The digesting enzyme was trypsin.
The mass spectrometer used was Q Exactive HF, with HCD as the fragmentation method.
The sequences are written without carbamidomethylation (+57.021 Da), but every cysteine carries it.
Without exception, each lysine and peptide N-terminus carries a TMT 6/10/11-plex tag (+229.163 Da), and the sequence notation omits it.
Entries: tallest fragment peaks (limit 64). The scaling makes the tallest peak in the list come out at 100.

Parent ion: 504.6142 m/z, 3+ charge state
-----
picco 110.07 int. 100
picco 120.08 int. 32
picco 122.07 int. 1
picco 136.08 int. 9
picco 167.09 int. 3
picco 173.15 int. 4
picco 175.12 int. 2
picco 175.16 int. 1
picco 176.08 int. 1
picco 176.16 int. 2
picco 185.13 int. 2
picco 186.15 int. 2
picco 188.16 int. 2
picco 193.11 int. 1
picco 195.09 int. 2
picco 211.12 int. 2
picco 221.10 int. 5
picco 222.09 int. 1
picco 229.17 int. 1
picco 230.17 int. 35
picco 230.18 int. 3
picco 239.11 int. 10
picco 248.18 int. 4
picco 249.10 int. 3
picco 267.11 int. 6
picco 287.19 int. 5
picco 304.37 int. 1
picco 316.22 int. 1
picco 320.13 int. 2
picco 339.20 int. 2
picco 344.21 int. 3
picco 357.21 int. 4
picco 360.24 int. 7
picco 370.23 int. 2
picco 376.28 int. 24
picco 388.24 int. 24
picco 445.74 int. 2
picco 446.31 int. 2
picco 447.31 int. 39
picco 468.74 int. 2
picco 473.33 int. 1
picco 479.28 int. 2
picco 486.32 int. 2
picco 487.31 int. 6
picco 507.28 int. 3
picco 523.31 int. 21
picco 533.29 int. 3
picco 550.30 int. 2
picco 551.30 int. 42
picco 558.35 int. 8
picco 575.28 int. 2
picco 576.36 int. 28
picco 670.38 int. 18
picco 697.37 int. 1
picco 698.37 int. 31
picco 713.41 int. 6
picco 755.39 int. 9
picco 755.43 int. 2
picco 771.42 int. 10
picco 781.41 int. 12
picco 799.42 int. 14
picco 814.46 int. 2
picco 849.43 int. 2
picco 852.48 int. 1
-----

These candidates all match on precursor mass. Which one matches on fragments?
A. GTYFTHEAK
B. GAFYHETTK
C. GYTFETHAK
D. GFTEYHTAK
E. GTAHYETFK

Answer: A (GTYFTHEAK). Matched b and y fragment ions: 12 for A, 2 for B, 6 for C, 3 for D and 3 for E.

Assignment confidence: very high
Fragment ions: 110.07 [immonium H]; 551.30 [b(3)]; 447.31 [y(2)]; 230.17 [whole tag]; 120.08 [immonium F]; 698.37 [b(4)]; 576.36 [y(3)]; 376.28 [y(1)]; 388.24 [b(2)]; 523.31 [a(3)]; 670.38 [a(4)]; 799.42 [b(5)]; 781.41 [b(5)-18]; 771.42 [a(5)]; 239.11 [internal-TH]; 136.08 [immonium Y]; 558.35 [y(3)-18]; 360.24 [a(2)]; 267.11 [internal-HE]; 713.41 [y(4)]; 221.10 [internal-TH-18]; 287.19 [b(1)]; 357.21 [y(4)(2+)]; 249.10 [internal-HE-18]; 533.29 [b(3)-18]; 814.46 [y(5)]; 211.12 [internal-TH-28]; 468.74 [b(6)(2+)]; 370.23 [b(2)-18]